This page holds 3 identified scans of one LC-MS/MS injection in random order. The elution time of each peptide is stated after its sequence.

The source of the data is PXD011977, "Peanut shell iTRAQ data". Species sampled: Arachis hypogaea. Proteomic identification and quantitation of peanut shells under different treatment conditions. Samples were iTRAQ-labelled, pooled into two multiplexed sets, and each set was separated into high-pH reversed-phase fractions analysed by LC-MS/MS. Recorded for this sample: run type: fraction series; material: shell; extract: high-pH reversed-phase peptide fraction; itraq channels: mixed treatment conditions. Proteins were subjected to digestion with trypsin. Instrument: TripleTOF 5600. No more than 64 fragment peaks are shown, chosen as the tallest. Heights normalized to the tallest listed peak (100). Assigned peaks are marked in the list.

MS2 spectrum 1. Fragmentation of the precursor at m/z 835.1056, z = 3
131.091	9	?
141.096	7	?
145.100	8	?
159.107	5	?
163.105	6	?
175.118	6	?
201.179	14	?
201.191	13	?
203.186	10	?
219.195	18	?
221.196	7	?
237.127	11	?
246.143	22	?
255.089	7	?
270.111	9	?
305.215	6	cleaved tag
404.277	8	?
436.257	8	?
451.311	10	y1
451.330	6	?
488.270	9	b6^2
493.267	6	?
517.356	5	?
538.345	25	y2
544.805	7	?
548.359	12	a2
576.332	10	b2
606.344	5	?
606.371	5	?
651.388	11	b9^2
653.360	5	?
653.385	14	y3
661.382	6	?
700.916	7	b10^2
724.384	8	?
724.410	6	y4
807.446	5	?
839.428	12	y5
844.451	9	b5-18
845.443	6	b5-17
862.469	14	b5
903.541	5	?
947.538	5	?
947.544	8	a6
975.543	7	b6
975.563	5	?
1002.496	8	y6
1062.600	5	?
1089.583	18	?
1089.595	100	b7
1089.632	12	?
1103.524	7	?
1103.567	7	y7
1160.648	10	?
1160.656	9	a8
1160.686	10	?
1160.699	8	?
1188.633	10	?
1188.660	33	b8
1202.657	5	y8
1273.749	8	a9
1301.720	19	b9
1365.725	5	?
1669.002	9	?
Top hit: [+304.2054]-RDGQTLNVLVTYDAN[+0.9840]SK[+304.2054]
Reliability: confident, 99%
Recorded at 34.0 min

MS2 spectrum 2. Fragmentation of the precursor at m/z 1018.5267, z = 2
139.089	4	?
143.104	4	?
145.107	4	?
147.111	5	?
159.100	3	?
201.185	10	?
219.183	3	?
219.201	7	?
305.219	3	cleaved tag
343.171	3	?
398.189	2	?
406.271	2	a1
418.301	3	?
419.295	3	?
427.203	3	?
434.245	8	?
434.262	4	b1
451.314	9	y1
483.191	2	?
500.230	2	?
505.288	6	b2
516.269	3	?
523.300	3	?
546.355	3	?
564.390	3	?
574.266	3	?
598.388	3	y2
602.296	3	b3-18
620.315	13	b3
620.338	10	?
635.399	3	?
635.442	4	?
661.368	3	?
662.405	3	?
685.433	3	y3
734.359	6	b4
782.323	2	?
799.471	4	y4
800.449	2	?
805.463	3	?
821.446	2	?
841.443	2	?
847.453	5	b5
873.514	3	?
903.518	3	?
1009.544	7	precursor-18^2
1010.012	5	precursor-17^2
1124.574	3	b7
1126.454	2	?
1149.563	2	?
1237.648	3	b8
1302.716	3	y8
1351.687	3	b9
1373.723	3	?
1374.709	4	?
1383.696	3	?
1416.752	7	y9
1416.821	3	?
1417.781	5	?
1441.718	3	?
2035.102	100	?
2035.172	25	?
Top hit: [+304.2054]-EAN[+0.9840]NLYNLNSFK[+304.2054]
Reliability: confident, 98%
Recorded at 25.6 min

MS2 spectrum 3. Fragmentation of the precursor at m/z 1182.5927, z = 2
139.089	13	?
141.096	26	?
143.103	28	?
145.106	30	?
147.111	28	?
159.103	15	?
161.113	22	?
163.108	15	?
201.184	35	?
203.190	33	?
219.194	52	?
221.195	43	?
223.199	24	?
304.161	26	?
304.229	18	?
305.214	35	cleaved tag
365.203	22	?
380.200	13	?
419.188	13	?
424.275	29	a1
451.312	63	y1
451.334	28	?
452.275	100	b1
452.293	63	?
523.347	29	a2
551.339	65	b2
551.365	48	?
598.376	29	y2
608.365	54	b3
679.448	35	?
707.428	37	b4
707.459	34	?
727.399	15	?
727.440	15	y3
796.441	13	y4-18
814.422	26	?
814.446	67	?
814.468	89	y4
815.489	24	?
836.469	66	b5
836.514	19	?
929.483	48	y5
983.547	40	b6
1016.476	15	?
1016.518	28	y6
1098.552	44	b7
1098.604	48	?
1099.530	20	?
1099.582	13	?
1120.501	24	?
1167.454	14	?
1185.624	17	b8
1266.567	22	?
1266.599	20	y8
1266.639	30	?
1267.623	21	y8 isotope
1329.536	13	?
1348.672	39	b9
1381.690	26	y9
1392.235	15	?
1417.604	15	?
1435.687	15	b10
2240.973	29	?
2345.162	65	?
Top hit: [+304.2054]-FVGVEFDSYSN[+0.9840]SEFK[+304.2054]
Reliability: confident, 98%
Recorded at 36.8 min